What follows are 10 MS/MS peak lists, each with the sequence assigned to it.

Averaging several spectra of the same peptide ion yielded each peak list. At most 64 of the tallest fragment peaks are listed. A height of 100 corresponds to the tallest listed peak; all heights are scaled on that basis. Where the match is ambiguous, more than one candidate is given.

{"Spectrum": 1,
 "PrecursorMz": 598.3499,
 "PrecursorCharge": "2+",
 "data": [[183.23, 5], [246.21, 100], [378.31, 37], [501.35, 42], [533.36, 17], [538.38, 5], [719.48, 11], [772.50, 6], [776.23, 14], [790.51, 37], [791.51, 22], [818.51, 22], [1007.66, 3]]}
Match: (+144.10)-TPIAGYASK(+144.10) (90%)
Chemical formula: C49[13C]6H90N12[15N]2O15
Residues whose order the peaks leave open: P2-A7, S8-K9
Ion assignments: 246.21 -> b1, 378.31 -> y2, 719.48 -> a6, 790.51 -> a7, 818.51 -> b7

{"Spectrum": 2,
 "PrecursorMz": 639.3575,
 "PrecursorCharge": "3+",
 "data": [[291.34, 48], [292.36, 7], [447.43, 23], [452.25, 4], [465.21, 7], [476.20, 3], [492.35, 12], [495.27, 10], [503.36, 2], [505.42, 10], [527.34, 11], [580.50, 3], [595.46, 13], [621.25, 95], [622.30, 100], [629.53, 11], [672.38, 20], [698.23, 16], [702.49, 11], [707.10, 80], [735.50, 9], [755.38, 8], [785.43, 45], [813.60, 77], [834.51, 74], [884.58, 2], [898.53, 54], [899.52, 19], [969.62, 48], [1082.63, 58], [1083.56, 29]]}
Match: (+144.10)-DSPLDIIAINDTGGVK(+144.10) (90%)
Chemical formula: C78[13C]6H142N20[15N]2O28
Residues whose order the peaks leave open: D1-D5, N10-T12, G14-V15
Ion assignments: 291.34 -> y1, 447.43 -> y3, 465.21 -> y8-H2O^2, 476.20 -> b8-H2O^2, 672.38 -> b5, 702.49 -> y6-H2O, 707.10 -> b12^2, 735.50 -> b13^2, 785.43 -> b6, 813.60 -> b15^2, 834.51 -> y7, 898.53 -> b7, 899.52 -> b7+i, 969.62 -> b8, 1082.63 -> b9, 1083.56 -> b9+i

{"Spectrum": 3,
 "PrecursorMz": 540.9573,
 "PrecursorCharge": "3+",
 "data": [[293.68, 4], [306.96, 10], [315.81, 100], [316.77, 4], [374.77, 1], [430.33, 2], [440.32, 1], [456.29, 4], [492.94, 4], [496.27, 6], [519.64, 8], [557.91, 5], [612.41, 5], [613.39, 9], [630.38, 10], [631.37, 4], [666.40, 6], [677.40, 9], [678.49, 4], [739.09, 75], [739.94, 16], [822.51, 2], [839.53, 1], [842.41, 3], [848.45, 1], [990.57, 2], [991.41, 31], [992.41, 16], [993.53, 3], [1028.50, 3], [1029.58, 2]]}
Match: (+144.10)-FSQGLAQDPTTRR (90%)
Chemical formula: C66[13C]3H113N22[15N]O22
Residues whose order the peaks leave open: F1-Q3, G4-L5, A6-D8, P9-R13
Ion assignments: 315.81 -> y8^3 or y5^2, 496.27 -> b8^2, 557.91 -> y10^2, 612.41 -> y5-H2O, 613.39 -> y5-NH3 or y11-NH3^2, 630.38 -> y5, 631.37 -> y5+i, 677.40 -> b5, 678.49 -> b5+i, 991.41 -> b8, 992.41 -> b8+i

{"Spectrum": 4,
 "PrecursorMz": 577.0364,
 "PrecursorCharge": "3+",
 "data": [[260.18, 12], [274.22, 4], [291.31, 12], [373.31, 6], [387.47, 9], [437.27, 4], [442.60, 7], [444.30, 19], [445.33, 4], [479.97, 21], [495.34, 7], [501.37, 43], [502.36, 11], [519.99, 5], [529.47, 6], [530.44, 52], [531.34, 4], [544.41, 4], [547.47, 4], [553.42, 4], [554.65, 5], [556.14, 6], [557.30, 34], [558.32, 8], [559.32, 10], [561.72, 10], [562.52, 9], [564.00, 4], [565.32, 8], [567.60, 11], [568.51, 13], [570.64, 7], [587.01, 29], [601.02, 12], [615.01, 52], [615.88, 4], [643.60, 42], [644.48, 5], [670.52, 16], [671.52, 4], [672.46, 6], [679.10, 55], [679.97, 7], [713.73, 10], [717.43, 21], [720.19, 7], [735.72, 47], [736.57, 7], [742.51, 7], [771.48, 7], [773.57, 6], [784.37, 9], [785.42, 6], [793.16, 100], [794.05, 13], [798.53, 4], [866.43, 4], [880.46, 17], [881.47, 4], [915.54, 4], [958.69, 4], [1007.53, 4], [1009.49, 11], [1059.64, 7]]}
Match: (+144.10)-DIALITGQK(+144.10)PIK(+144.10) (99%)
Chemical formula: C71[13C]9H141N18[15N]3O20
Residues whose order the peaks leave open: G7-Q8, P10-I11
Ion assignments: 260.18 -> b1, 274.22 -> y1-NH3, 291.31 -> y1, 373.31 -> b2, 387.47 -> y4^2, 444.30 -> b3, 445.33 -> b3+i, 479.97 -> y6^2, 501.37 -> y3, 502.36 -> y3+i, 530.44 -> y7^2, 557.30 -> b4, 558.32 -> b4+i, 587.01 -> y8^2, 615.01 -> b9^2, 643.60 -> y9^2, 679.10 -> y10^2, 720.19 -> b11^2, 735.72 -> y11^2, 771.48 -> b6, 773.57 -> y4, 958.69 -> y6, 1059.64 -> y7

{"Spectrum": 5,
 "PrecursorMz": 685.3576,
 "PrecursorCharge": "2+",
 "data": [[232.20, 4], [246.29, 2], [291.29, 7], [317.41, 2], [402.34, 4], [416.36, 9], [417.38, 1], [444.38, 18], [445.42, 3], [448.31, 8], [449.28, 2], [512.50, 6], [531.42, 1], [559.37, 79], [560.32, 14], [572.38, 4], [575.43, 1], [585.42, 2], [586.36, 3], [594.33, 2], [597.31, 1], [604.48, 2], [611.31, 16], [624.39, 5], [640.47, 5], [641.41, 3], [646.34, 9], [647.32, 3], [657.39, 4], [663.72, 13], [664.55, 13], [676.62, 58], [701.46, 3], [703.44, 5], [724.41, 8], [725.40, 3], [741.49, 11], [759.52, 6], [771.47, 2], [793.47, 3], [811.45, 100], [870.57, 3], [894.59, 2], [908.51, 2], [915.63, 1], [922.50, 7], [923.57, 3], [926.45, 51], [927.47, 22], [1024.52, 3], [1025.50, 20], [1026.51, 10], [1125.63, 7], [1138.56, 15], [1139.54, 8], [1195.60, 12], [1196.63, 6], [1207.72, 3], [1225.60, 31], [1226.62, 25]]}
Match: (+144.10)-SLVDSLYGTDR (99%)
Chemical formula: C56[13C]3H96N15[15N]O21
Residues whose order the peaks leave open: G8-D10
Ion assignments: 232.20 -> b1, 416.36 -> a3, 444.38 -> b3, 445.42 -> b3+i, 448.31 -> y4, 449.28 -> y4+i, 559.37 -> b4, 560.32 -> b4+i, 594.33 -> y5-NH3, 611.31 -> y5, 646.34 -> b5, 647.32 -> b5+i, 676.62 -> p-H2O^2, 724.41 -> y6, 725.40 -> y6+i, 741.49 -> b6-H2O, 759.52 -> b6, 793.47 -> y7-H2O, 811.45 -> y7, 908.51 -> y8-H2O, 922.50 -> b7, 923.57 -> b7+i, 926.45 -> y8, 927.47 -> y8+i, 1025.50 -> y9, 1026.51 -> y9+i, 1138.56 -> y10, 1139.54 -> y10+i, 1195.60 -> b10, 1196.63 -> b10+i

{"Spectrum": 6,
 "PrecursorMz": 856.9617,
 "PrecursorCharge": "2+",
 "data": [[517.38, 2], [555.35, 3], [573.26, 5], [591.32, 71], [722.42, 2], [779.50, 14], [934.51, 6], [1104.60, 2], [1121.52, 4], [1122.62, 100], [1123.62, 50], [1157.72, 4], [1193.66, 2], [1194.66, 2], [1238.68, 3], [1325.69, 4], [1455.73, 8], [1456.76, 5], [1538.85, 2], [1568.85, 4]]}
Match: (+144.10)-IMSDPFVGSLTFVR (90%)
Chemical formula: C76[13C]3H125N18[15N]O21S
Residues whose order the peaks leave open: M2-D4, P5-V7, S9-V13
Ion assignments: 573.26 -> b4-H2O, 591.32 -> b4, 722.42 -> y6, 779.50 -> y7, 934.51 -> b7, 1104.60 -> y10-H2O, 1122.62 -> y10, 1123.62 -> y10+i, 1455.73 -> y13, 1456.76 -> y13+i, 1538.85 -> b13

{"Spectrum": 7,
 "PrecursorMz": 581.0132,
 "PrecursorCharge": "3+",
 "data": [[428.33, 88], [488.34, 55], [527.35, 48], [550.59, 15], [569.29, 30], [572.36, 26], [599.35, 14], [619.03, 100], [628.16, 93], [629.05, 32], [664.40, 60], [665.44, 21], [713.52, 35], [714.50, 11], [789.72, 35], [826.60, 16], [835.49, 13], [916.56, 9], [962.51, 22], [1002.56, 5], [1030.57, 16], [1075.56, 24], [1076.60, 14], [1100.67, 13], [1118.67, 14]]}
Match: (+144.10)-ELVLNLGFSHPVK(+144.10) (90%)
Chemical formula: C76[13C]6H133N19[15N]2O20
Residues whose order the peaks leave open: E1-L4, G7-F8, S9-H10, P11-K13
Ion assignments: 550.59 -> b9-H2O^2, 599.35 -> b4, 619.03 -> b10-H2O^2, 628.16 -> b10^2, 713.52 -> b5, 714.50 -> b5+i, 826.60 -> b6, 1002.56 -> a8, 1030.57 -> b8, 1100.67 -> b9-NH3

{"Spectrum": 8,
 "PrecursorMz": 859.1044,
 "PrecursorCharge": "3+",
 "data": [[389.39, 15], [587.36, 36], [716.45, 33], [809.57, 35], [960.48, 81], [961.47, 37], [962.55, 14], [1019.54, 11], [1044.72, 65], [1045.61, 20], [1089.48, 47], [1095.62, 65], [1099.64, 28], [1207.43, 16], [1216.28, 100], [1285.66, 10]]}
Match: (+144.10)-TIEVEEDEPVK(+144.10)EGEEGEPK(+144.10) (90%)
Chemical formula: C102[13C]9H179N24[15N]3O42
Residues whose order the peaks leave open: T1-E3, E6-D7, P9-V10, K11-K19
Ion assignments: 587.36 -> b4, 716.45 -> b5, 960.48 -> b7, 961.47 -> b7+i, 1044.72 -> y16^2, 1089.48 -> b8, 1285.66 -> b10

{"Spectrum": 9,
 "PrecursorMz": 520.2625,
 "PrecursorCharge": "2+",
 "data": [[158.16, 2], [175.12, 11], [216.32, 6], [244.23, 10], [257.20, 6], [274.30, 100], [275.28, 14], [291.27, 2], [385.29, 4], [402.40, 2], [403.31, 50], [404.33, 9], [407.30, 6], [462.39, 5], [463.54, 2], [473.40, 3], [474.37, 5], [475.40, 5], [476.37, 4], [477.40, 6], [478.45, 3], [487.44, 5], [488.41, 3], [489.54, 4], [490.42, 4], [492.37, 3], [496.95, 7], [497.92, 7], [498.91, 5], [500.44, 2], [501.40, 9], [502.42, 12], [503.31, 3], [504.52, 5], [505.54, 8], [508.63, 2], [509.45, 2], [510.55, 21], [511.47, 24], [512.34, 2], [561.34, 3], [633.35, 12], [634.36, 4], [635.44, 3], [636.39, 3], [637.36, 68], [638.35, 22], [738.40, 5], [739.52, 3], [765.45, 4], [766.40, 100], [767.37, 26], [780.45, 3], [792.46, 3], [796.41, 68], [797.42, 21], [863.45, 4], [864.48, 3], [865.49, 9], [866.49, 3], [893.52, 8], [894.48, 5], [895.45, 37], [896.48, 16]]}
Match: (+144.10)-VYDDEVR (95%)
Chemical formula: C42[13C]3H70N11[15N]O16
Residues whose order the peaks leave open: none
Ion assignments: 158.16 -> y1-NH3, 175.12 -> y1, 216.32 -> a1, 244.23 -> b1, 257.20 -> y2-NH3, 274.30 -> y2, 385.29 -> y3-H2O, 403.31 -> y3, 404.33 -> y3+i, 407.30 -> b2, 511.47 -> p-H2O^2, 633.35 -> y5, 634.36 -> y5+i, 637.36 -> b4, 638.35 -> b4+i, 738.40 -> a5, 766.40 -> b5, 767.37 -> b5+i, 796.41 -> y6, 797.42 -> y6+i, 865.49 -> b6, 866.49 -> b6+i

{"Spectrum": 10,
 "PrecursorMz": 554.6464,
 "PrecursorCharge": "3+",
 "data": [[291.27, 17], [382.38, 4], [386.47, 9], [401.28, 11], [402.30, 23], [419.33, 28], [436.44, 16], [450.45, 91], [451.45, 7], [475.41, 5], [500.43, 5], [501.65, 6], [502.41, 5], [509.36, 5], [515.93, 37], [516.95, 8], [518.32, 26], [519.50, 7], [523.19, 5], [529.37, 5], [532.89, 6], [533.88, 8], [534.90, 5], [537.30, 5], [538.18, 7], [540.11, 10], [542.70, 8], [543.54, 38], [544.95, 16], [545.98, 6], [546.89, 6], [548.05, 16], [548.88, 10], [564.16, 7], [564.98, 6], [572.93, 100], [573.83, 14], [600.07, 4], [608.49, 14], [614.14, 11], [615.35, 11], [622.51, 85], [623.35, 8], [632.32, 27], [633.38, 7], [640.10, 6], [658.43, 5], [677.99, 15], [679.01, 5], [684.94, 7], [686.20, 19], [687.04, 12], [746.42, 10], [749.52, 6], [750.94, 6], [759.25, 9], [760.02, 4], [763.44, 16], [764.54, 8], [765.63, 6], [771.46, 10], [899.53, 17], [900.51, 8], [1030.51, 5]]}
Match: (+144.10)-RVEELQMNVQK(+144.10) (99%)
Chemical formula: C65[13C]6H124N20[15N]2O21S
Residues whose order the peaks leave open: R1-E3
Ion assignments: 291.27 -> y1, 386.47 -> b5^2, 401.28 -> y2-H2O, 402.30 -> y2-NH3, 419.33 -> y2, 450.45 -> b6^2, 500.43 -> y3-H2O, 515.93 -> b7^2, 518.32 -> y3, 519.50 -> y3+i, 529.37 -> b3, 572.93 -> b8^2, 615.35 -> y4-NH3, 622.51 -> b9^2, 632.32 -> y4 or y9^2, 658.43 -> b4, 746.42 -> y5-NH3, 763.44 -> y5, 764.54 -> y5+i, 771.46 -> b5, 899.53 -> b6, 900.51 -> b6+i, 1030.51 -> b7

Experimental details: This sample is of Arabidopsis thaliana origin. Fragmentation: CID. Low-resolution MS/MS; allow 0.5 m/z on fragment masses.